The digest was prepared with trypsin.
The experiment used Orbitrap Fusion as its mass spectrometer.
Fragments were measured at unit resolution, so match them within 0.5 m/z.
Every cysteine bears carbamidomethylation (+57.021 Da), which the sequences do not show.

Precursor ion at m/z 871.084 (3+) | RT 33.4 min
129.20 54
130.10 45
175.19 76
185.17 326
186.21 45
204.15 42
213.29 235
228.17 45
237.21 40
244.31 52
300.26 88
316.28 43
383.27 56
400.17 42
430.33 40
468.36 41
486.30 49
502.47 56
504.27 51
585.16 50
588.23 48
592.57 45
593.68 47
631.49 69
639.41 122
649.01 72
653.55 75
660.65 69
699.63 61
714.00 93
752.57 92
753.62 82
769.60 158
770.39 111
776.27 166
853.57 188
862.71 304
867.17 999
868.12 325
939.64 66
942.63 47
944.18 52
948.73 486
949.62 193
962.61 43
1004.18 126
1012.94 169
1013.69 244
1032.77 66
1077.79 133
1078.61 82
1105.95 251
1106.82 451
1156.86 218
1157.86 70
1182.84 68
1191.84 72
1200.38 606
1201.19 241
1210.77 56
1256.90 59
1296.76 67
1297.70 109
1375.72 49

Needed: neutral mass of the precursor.
Mass (neutral) 2610.230 Da, computed as (m/z − 1.00728) × 3.

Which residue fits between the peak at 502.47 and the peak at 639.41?
The residue mass of histidine (H) is 137.06, which matches the gap of 136.94.

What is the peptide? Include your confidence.
VLSTGEEYPTNSLDSEHIHQAQR (0.99)

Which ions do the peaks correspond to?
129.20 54 ?
130.10 45 ?
175.19 76 y1
185.17 326 a2
186.21 45 ?
204.15 42 ?
213.29 235 b2
228.17 45 ?
237.21 40 ?
244.31 52 ?
300.26 88 b3
316.28 43 ?
383.27 56 b4-H2O
400.17 42 ?
430.33 40 ?
468.36 41 ?
486.30 49 ?
502.47 56 y4
504.27 51 ?
585.16 50 ?
588.23 48 ?
592.57 45 ?
593.68 47 ?
631.49 69 ?
639.41 122 y5
649.01 72 ?
653.55 75 ?
660.65 69 ?
699.63 61 ?
714.00 93 ?
752.57 92 y6
753.62 82 ?
769.60 158 ?
770.39 111 ?
776.27 166 ?
853.57 188 ?
862.71 304 ?
867.17 999 y15 2+
868.12 325 ?
939.64 66 y16-H2O 2+
942.63 47 ?
944.18 52 ?
948.73 486 y16 2+
949.62 193 ?
962.61 43 ?
1004.18 126 y17-H2O 2+
1012.94 169 y17 2+
1013.69 244 ?
1032.77 66 ?
1077.79 133 y18 2+ or b10
1078.61 82 ?
1105.95 251 y19 2+ or y9
1106.82 451 ?
1156.86 218 y20 2+
1157.86 70 ?
1182.84 68 ?
1191.84 72 ?
1200.38 606 y21 2+
1201.19 241 ?
1210.77 56 ?
1256.90 59 y22 2+
1296.76 67 ?
1297.70 109 ?
1375.72 49 ?

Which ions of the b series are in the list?
b2 and b3.

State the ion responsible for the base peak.
m/z 867.17: y15 2+, the last 15 residues (PTNSLDSEHIHQAQR), charge 2+.

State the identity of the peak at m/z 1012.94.
m/z 1012.94 corresponds to y17 2+, i.e. the last 17 residues (EYPTNSLDSEHIHQAQR), charge 2+.

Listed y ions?
y1, y4, y5, y6, y15, y16, y17, y20, y21 and y22.